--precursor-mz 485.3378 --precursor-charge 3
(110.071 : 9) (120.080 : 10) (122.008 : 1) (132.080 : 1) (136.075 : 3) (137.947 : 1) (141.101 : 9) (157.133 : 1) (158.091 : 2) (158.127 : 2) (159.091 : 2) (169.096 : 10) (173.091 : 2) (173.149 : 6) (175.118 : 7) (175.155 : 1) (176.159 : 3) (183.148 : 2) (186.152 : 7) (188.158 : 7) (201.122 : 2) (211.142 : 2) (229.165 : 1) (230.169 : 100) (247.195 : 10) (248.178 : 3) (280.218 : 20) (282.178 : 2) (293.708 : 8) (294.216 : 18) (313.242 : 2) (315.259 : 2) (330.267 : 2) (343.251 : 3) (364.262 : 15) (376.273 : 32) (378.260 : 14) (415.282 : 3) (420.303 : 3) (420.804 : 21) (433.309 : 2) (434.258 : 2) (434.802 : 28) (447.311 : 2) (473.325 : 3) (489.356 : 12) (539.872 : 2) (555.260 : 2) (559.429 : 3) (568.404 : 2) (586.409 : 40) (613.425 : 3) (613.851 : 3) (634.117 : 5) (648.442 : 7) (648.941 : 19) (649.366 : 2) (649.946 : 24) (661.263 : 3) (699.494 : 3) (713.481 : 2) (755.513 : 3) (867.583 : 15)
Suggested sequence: (tmt)-K(tmt)PALPLK(tmt) [high]
Elemental formula: C61[13C]12H127N12[15N]3O14 | Calculated monoisotopic mass: 1453.0001 Da | Error: -5.8 ppm | Explained intensity: 52% | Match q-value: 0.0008 | Residues whose order the peaks leave open: P2-A3
Explained peaks:
(110.071 : 9)(unassigned) (120.080 : 10)(unassigned) (122.008 : 1)(unassigned) (132.080 : 1)(unassigned) (136.075 : 3)(unassigned) (137.947 : 1)(unassigned) (141.101 : 9)(unassigned) (157.133 : 1)(unassigned) (158.091 : 2)(unassigned) (158.127 : 2)(unassigned) (159.091 : 2)(unassigned) (169.096 : 10)(unassigned) (173.091 : 2)(unassigned) (173.149 : 6)(unassigned) (175.118 : 7)(unassigned) (175.155 : 1)(unassigned) (176.159 : 3)(unassigned) (183.148 : 2)(unassigned) (186.152 : 7)(unassigned) (188.158 : 7)(unassigned) (201.122 : 2)(unassigned) (211.142 : 2)(unassigned) (229.165 : 1)(unassigned) (230.169 : 100)(intact tag) (247.195 : 10)(unassigned) (248.178 : 3)(unassigned) (280.218 : 20)(unassigned) (282.178 : 2)(int(PAL)) (293.708 : 8)(y3++) (294.216 : 18)(b1++) (313.242 : 2)(unassigned) (315.259 : 2)(unassigned) (330.267 : 2)(unassigned) (343.251 : 3)(unassigned) (364.262 : 15)(unassigned) (376.273 : 32)(y1) (378.260 : 14)(b3++) (415.282 : 3)(unassigned) (420.303 : 3)(unassigned) (420.804 : 21)(unassigned) (433.309 : 2)(unassigned) (434.258 : 2)(unassigned) (434.802 : 28)(b4++) (447.311 : 2)(unassigned) (473.325 : 3)(unassigned) (489.356 : 12)(y2) (539.872 : 2)(b6++) (555.260 : 2)(unassigned) (559.429 : 3)(a1) (568.404 : 2)(unassigned) (586.409 : 40)(y3) (613.425 : 3)(unassigned) (613.851 : 3)(unassigned) (634.117 : 5)(unassigned) (648.442 : 7)(unassigned) (648.941 : 19)(unassigned) (649.366 : 2)(unassigned) (649.946 : 24)(unassigned) (661.263 : 3)(unassigned) (699.494 : 3)(y4) (713.481 : 2)(unassigned) (755.513 : 3)(b3) (867.583 : 15)(y6)

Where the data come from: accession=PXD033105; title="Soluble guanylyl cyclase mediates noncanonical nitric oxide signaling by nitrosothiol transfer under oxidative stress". The study covers Mus musculus and Rattus norvegicus. Proteins were proteolysed with trypsin. The instrument used was Q Exactive HF.